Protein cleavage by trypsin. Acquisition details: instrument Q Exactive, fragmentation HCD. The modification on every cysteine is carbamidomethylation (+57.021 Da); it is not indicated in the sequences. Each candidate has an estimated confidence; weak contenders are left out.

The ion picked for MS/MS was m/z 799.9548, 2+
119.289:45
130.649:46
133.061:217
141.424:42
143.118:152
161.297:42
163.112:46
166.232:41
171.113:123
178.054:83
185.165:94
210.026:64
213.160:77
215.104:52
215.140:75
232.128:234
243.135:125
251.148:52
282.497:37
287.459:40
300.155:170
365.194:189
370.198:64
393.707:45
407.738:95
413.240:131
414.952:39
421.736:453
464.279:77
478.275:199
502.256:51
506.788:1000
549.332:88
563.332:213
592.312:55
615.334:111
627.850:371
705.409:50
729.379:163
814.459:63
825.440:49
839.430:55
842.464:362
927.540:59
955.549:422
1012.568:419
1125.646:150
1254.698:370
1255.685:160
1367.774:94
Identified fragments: {"y1 +N": 133.061, "y2 +V": 232.128, "b2 +HL": 251.148, "b4 +HN": 502.256, "b5 +L": 615.334, "b6 +N": 729.379, "b7 +L": 842.464, "b7²⁺": 421.736, "b8 +I": 955.549, "b8²⁺": 478.275, "b9 +G": 1012.568, "b9²⁺": 506.788, "b10 +I": 1125.646, "b10²⁺": 563.332, "b11 +E": 1254.698, "b11²⁺": 627.850, "b12 +I": 1367.774, "y2-NH3": 215.104, "b3-H2O": 370.198, "b7-NH3": 825.440, "internal IG-CO": 143.118, "internal IG": 171.113, "internal IV-CO": 185.165, "internal IV": 213.160, "internal IE-CO": 215.140, "internal IE": 243.135, "internal GIE": 300.155, "internal LHN": 365.194, "internal IGIE": 413.240}
Putative peptide: HLHNLNLIGIEIVN
Reliability: 0.99
PTMs: none
Calculated monoisotopic mass: 1597.8940 Da
Share of listed intensity explained: 83%
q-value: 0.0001